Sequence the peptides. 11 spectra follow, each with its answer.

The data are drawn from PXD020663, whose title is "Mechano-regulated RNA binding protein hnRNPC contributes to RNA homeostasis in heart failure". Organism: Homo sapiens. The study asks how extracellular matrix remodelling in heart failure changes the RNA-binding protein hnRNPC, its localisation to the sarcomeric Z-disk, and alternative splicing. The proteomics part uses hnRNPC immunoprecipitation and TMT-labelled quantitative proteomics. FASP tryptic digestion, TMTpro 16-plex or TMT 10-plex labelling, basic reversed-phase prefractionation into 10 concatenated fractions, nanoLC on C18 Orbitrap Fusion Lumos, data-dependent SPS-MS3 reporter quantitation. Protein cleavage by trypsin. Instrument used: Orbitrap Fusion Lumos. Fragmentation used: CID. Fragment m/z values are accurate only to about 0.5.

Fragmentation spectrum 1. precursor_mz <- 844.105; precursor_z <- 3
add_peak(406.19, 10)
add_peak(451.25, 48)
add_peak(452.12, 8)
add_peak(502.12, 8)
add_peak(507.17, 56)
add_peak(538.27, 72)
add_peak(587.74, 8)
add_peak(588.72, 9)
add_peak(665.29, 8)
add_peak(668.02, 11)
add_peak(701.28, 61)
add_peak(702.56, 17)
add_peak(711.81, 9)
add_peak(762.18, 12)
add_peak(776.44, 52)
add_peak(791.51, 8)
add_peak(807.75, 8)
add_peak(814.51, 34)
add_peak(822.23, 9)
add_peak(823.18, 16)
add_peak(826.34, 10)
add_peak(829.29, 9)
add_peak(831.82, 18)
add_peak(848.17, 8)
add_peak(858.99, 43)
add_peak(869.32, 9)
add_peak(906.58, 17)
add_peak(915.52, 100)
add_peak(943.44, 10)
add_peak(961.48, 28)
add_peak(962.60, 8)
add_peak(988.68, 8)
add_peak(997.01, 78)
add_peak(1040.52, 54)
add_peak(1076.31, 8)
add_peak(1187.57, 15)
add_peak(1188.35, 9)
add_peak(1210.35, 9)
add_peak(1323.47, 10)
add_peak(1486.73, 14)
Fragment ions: 406.19 is b1, 451.25 is y1, 452.12 is y1 M+1, 507.17 is b2, 538.27 is y2, 701.28 is y3 or b4, 711.81 is b11++, 776.44 is b12-H2O++ or y11-H2O++, 814.51 is y4, 858.99 is b13++, 906.58 is b14-H2O++ or y13-H2O++, 915.52 is y13++ or b14++, 943.44 is b6-H2O or y5-H2O, 961.48 is y5 or b6, 997.01 is b15++, 1040.52 is b16++, 1076.31 is b7
Assignment: [+304.2071]-TTPPM[+15.9949]LDSDGSFFLYSK[+304.2071]
ID confidence: 0.95
Modifications: a TMTpro tag on the N-terminus, oxidation on M5 and a TMTpro tag on K17
Measured neutral mass: 2529.293 Da
Order taken from the database: P3-D7, S8-S11, L14-Y15

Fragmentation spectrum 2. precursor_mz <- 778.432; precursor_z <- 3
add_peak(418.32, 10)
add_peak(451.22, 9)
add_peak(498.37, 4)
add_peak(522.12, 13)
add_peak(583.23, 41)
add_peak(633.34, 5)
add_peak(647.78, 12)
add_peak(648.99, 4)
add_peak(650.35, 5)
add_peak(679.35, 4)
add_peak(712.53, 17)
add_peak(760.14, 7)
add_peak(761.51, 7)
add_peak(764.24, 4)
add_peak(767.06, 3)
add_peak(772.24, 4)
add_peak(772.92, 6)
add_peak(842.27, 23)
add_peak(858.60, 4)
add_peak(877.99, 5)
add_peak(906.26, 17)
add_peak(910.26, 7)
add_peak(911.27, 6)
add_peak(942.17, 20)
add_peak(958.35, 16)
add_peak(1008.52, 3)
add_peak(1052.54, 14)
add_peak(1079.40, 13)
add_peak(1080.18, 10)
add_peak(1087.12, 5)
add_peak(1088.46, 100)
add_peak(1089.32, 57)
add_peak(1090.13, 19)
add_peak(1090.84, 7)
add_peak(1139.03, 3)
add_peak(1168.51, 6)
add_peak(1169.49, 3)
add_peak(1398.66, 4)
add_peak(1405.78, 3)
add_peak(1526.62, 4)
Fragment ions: 418.32 is b1, 451.22 is y1, 522.12 is y2, 583.23 is b5++, 647.78 is b6++, 650.35 is y3, 712.53 is b7++, 761.51 is y4-H2O, 842.27 is b9++, 858.60 is y9++, 906.26 is b10++, 910.26 is y5, 942.17 is b11++, 958.35 is y11++, 1168.51 is y7, 1169.49 is y7 M+1, 1405.78 is b7-H2O
Assignment: [+304.2071]-LAEK[+304.2071]DEEMEQAK[+304.2071]
ID confidence: 0.99
Modifications: a TMTpro tag on the N-terminus, a TMTpro tag on K4 and a TMTpro tag on K12
Measured neutral mass: 2332.274 Da
Order taken from the database: A2-E3, K4-D5, M8-E9

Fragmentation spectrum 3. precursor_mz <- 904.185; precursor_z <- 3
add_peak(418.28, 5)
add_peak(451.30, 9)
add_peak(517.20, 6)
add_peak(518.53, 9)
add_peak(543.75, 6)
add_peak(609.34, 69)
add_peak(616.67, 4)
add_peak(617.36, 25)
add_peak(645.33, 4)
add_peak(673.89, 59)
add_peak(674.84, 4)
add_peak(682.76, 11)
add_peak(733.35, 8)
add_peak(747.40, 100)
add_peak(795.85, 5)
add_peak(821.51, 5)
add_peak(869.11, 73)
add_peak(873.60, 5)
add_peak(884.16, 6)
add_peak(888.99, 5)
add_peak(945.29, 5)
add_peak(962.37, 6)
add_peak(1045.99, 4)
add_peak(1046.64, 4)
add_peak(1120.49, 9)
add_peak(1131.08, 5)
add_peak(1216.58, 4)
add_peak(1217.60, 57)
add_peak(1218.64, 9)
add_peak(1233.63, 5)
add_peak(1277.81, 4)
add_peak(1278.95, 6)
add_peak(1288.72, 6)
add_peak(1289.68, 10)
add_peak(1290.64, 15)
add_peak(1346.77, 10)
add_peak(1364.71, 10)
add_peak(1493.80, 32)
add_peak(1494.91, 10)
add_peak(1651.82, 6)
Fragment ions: 451.30 is y1, 543.75 is b8++, 609.34 is y8++, 617.36 is b9++, 673.89 is b10++, 682.76 is y9++, 747.40 is b11++, 795.85 is b12++, 821.51 is y4, 1120.49 is y7, 1131.08 is b18++, 1216.58 is b9-NH3, 1217.60 is y8, 1218.64 is y8 M+1, 1233.63 is b9, 1346.77 is b10, 1364.71 is y9, 1493.80 is b11, 1494.91 is b11 M+1
Assignment: [+304.2071]-RTVAAPSVFIFPPSDEQLK[+304.2071]
ID confidence: 0.90
Modifications: a TMTpro tag on the N-terminus and a TMTpro tag on K19
Measured neutral mass: 2709.533 Da
Order taken from the database: R1-V8, P13-D15, E16-L18

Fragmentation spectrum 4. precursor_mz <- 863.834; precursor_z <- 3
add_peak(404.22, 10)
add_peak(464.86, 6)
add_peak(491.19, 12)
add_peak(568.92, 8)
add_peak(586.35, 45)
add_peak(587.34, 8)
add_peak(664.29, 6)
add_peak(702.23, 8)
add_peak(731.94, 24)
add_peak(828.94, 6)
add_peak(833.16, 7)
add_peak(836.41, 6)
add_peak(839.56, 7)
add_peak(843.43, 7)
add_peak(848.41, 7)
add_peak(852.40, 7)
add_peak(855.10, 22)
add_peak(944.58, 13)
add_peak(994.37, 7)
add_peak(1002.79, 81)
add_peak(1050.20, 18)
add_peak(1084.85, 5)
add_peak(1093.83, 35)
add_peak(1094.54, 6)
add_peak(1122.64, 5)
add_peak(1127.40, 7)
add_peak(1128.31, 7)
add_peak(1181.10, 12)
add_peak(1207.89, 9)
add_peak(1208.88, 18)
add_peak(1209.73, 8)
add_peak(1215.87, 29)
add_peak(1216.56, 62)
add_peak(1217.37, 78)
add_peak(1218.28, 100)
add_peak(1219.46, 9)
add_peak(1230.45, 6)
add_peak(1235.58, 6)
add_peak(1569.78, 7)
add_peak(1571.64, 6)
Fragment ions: 404.22 is b1, 491.19 is b2, 664.29 is y3, 702.23 is b4, 855.10 is b13++, 944.58 is y14++, 994.37 is y6, 1050.20 is y16++, 1093.83 is y17++, 1122.64 is y7, 1207.89 is b17++, 1235.58 is y8
Assignment: [+304.2071]-VSPNPELLSLLQNSEGK[+304.2071]R
ID confidence: 0.90
Modifications: a TMTpro tag on the N-terminus and a TMTpro tag on K17
Measured neutral mass: 2588.480 Da
Order taken from the database: P3-N4, P5-L10, S14-E15, G16-K17

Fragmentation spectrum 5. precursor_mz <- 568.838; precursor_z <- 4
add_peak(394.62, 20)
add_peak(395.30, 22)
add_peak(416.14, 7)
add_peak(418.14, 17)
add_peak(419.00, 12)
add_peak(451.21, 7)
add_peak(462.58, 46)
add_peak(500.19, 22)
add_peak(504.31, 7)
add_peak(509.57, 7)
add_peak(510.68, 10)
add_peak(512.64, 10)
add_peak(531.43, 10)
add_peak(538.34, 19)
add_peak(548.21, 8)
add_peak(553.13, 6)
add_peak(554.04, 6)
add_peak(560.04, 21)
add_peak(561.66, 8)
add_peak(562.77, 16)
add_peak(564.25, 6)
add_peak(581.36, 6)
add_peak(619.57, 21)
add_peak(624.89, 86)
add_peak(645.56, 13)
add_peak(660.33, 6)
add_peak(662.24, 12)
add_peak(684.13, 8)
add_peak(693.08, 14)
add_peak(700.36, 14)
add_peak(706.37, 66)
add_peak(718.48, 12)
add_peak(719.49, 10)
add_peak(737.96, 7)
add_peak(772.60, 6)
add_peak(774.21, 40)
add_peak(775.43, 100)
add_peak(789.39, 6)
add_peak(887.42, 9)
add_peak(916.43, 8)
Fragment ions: 416.14 is y3, 462.58 is b7+++, 512.64 is y8++ or y13+++, 531.43 is y4, 624.89 is b6++, 660.33 is y5, 662.24 is y11++, 700.36 is b13+++, 774.21 is y6, 887.42 is y7
Assignment: [+304.2071]-K[+304.2071]VLAIDHLNEDQLR
ID confidence: 0.99
Modifications: a TMTpro tag on the N-terminus and a TMTpro tag on K1
Measured neutral mass: 2271.323 Da
Order taken from the database: K1-L3, A4-D6, Q12-L13

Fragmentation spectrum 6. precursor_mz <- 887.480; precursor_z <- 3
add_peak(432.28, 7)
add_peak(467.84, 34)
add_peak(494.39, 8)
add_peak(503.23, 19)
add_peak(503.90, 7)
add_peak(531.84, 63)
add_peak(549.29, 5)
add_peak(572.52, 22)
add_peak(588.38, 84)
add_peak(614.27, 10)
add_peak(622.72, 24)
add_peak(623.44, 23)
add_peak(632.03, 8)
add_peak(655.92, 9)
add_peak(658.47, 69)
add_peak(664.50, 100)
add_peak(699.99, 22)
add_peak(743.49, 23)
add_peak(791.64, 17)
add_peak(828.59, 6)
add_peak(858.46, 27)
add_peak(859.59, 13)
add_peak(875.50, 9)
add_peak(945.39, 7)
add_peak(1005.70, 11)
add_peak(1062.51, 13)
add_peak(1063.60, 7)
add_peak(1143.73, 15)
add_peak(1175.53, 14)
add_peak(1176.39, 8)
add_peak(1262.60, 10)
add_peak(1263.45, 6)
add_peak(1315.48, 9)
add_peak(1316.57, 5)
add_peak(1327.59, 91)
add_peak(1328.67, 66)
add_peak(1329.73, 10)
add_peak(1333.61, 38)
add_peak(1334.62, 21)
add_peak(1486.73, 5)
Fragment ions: 432.28 is b5++, 467.84 is b6++, 503.23 is b7++, 531.84 is b8++, 549.29 is b2, 572.52 is y7++, 588.38 is b9++, 614.27 is y2, 622.72 is b10-H2O++, 632.03 is b10++, 658.47 is b11-H2O++, 664.50 is y9++, 699.99 is y10++, 743.49 is y11++, 828.59 is y13++, 858.46 is y4, 859.59 is y4 M+1, 945.39 is y5, 1062.51 is b8, 1063.60 is b8 M+1, 1143.73 is y7, 1175.53 is b9, 1176.39 is b9 M+1, 1262.60 is b10, 1263.45 is b10 M+1, 1327.59 is y9, 1328.67 is y9 M+1, 1333.61 is b11, 1334.62 is b11 M+1
Assignment: [+304.2071]-IMAENAAGISAPSPTSPFYK[+304.2071]
ID confidence: 0.99
Modifications: a TMTpro tag on the N-terminus and a TMTpro tag on K20
Measured neutral mass: 2659.418 Da
Order taken from the database: I1-M2, A3-N5, P12-S13, P14-T15, P17-F18, Y19-K20

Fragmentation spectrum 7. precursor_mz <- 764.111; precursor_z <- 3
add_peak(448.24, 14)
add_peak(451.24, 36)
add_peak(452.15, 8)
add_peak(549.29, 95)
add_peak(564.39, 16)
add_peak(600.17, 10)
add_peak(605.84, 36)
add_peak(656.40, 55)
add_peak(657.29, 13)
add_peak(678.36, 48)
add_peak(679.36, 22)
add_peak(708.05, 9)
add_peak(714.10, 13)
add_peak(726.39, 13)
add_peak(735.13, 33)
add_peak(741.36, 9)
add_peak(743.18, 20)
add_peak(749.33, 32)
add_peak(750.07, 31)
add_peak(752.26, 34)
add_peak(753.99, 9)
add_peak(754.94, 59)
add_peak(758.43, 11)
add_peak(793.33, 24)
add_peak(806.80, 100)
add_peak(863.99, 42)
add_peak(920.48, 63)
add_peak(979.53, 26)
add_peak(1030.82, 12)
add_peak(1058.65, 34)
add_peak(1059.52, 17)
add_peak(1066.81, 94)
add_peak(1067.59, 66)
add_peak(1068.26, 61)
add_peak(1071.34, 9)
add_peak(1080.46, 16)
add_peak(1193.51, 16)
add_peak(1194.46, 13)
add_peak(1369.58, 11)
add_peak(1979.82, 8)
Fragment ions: 448.24 is b3++, 451.24 is y1, 452.15 is y1 M+1, 549.29 is b5++, 564.39 is y2, 605.84 is b6++, 656.40 is b7++, 678.36 is y3, 679.36 is y3 M+1, 749.33 is b8++, 758.43 is precursor-H2O+++, 793.33 is y4, 806.80 is b9++, 863.99 is b10++, 920.48 is b11++, 979.53 is y5, 1080.46 is y6, 1193.51 is y7, 1194.46 is y7 M+1
Assignment: [+304.2071]-K[+304.2071]SASDLTWDNLK[+304.2071]
ID confidence: 0.99
Modifications: a TMTpro tag on the N-terminus, a TMTpro tag on K1 and a TMTpro tag on K12
Measured neutral mass: 2289.311 Da
Order taken from the database: K1-A3, S4-D5

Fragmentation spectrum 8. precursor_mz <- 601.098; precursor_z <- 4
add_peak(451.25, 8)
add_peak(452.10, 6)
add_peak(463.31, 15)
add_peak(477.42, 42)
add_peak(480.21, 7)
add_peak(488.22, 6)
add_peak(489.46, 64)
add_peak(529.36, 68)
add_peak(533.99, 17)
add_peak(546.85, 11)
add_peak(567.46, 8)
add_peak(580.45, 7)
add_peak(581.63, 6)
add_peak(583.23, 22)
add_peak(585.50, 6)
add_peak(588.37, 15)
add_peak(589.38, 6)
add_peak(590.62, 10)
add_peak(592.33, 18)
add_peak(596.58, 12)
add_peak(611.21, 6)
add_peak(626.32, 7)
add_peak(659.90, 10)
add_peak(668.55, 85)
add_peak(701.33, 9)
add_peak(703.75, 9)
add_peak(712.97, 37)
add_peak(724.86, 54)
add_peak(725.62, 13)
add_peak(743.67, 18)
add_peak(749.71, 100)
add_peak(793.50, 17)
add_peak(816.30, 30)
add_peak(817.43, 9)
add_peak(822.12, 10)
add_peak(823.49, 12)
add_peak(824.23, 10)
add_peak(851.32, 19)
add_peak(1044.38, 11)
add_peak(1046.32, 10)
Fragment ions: 451.25 is y1, 477.42 is b6++, 489.46 is a2 or y5++, 529.36 is y10+++, 533.99 is b7++, 546.85 is y6++, 580.45 is y2, 588.37 is b3, 589.38 is b3 M+1, 596.58 is precursor-H2O++++, 611.21 is y7++, 668.55 is y8++, 701.33 is b4, 712.97 is b10++, 724.86 is y9++, 793.50 is y10++, 851.32 is y11++
Assignment: [+304.2071]-VLAIDHLNEDQLREK[+304.2071]
ID confidence: 0.99
Modifications: a TMTpro tag on the N-terminus and a TMTpro tag on K15
Measured neutral mass: 2400.363 Da
Order taken from the database: V1-A3, Q11-R13

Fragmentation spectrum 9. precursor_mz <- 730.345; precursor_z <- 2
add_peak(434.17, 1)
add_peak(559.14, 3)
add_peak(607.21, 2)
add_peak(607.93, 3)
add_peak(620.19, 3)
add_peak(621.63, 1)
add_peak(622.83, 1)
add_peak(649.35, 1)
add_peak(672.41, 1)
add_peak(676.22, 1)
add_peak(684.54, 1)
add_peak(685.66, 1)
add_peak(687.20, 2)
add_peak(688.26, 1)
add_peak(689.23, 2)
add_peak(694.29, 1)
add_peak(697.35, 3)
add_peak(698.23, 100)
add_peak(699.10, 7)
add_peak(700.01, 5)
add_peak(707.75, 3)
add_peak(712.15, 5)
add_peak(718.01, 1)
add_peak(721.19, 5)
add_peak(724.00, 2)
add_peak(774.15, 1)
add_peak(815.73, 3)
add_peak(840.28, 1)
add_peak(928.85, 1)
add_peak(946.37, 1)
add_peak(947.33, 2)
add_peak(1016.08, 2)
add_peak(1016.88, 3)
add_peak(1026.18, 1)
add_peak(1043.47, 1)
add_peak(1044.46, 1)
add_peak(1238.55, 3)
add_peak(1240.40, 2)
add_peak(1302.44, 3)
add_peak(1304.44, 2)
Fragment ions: 620.19 is b3
Assignment: [+304.2071]-EGETM[+15.9949]SLGC[+57.0215]R
ID confidence: 0.90
Modifications: a TMTpro tag on the N-terminus, oxidation on M5 and carbamidomethylation on C9
Measured neutral mass: 1458.675 Da
Order taken from the database: E1-E3, T4-R10

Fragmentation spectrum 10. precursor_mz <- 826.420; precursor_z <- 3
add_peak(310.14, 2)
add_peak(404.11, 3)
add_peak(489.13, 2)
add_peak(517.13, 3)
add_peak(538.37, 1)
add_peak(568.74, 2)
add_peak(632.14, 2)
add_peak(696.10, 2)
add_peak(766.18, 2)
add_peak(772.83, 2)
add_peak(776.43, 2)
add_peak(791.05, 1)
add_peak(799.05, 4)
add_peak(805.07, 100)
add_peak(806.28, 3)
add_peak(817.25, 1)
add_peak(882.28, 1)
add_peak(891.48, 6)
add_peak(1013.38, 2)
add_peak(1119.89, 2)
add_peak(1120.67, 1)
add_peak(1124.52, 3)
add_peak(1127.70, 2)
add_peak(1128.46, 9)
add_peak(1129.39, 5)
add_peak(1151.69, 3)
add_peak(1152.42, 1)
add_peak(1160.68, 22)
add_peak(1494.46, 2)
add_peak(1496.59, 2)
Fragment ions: 891.48 is y13++
Assignment: [+304.2071]-M[+15.9949]EDSVGC[+57.0215]LETAEEVK[+304.2071]R
ID confidence: 0.90
Modifications: a TMTpro tag on the N-terminus, oxidation on M1, carbamidomethylation on C7 and a TMTpro tag on K15
Measured neutral mass: 2476.238 Da
Order taken from the database: M1-D3, S4-R16

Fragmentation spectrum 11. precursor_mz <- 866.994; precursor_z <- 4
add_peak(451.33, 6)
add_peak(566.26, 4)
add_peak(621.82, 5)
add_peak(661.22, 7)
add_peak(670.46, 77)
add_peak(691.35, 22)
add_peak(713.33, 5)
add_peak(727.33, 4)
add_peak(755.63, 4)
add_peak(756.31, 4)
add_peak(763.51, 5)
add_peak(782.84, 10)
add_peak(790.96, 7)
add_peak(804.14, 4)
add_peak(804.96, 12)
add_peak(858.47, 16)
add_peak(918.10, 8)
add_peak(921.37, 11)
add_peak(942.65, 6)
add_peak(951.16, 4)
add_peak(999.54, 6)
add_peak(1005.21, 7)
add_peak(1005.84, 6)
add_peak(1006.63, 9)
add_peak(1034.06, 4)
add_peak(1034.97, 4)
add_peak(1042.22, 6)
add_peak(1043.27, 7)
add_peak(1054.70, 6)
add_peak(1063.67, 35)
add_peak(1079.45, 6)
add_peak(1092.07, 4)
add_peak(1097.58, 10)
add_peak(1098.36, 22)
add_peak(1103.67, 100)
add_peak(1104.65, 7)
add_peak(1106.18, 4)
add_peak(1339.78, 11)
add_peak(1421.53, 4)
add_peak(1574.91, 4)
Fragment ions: 451.33 is y1, 566.26 is y2, 621.82 is y5++, 670.46 is y6++, 691.35 is b7++, 713.33 is y3, 755.63 is b8++, 804.96 is b9++, 918.10 is b16+++, 942.65 is b11++, 1006.63 is b12++, 1054.70 is b13-H2O++, 1063.67 is b13++, 1339.78 is y6, 1421.53 is y16-H2O++
Assignment: [+304.2071]-TVTVK[+304.2071]EDQVM[+15.9949]QQNPPK[+304.2071]FDK[+304.2071]
ID confidence: 0.99
Modifications: a TMTpro tag on the N-terminus, a TMTpro tag on K5, oxidation on M10, a TMTpro tag on K16 and a TMTpro tag on K19
Measured neutral mass: 3463.947 Da
Order taken from the database: T1-D7, M10-Q11, P15-K16